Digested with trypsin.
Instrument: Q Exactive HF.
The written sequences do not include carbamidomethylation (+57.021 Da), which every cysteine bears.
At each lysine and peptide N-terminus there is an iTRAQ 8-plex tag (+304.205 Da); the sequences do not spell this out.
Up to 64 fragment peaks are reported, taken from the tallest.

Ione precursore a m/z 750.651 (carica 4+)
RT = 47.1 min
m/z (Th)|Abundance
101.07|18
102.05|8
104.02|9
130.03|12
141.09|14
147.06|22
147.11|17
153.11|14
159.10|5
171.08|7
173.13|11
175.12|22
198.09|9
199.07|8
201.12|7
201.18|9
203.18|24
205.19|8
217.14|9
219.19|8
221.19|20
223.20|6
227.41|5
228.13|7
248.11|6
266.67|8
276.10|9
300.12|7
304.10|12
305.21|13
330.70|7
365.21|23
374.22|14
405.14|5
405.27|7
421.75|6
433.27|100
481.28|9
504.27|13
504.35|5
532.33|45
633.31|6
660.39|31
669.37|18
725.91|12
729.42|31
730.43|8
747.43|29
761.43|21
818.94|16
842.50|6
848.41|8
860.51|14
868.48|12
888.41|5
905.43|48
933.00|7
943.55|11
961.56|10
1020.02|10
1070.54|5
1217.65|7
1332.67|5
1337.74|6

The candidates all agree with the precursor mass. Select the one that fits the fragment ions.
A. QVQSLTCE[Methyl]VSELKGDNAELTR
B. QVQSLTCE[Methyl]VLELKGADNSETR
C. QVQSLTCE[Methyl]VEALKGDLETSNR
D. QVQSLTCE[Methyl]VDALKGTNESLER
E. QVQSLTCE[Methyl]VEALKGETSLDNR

Candidate D. Series b and y, matched ions: 11 for A, 11 for B, 11 for C, 18 for D and 11 for E.

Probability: 0.85
Other contenders: QVQSLTCEVD[Methyl]ALKGTNESLER (0.05)
Assignments, taking the likeliest candidate: 433.27 -> b1, 905.43 -> y8, 532.33 -> b2, 660.39 -> b3, 729.42 -> b4-18, 747.43 -> b4, 175.12 -> y1, 761.43 -> y11^2, 669.37 -> y9^2, 101.07 -> immonium Q, 818.94 -> y12^2, 860.51 -> b5, 304.10 -> internal CE[Methyl], 725.91 -> y10^2, 868.48 -> y13^2, 943.55 -> b6-18, 173.13 -> internal SL-28, 961.56 -> b6, 1020.02 -> y15^2, 276.10 -> internal CE[Methyl]-28, 102.05 -> immonium E, 848.41 -> y7, 201.12 -> internal SL, 228.13 -> internal VQ, 405.27 -> a1, 633.31 -> y5, 842.50 -> b5-18, 1337.74 -> y9, 405.14 -> internal TCE[Methyl], 504.35 -> a2, 1070.54 -> y16^2, 888.41 -> y8-17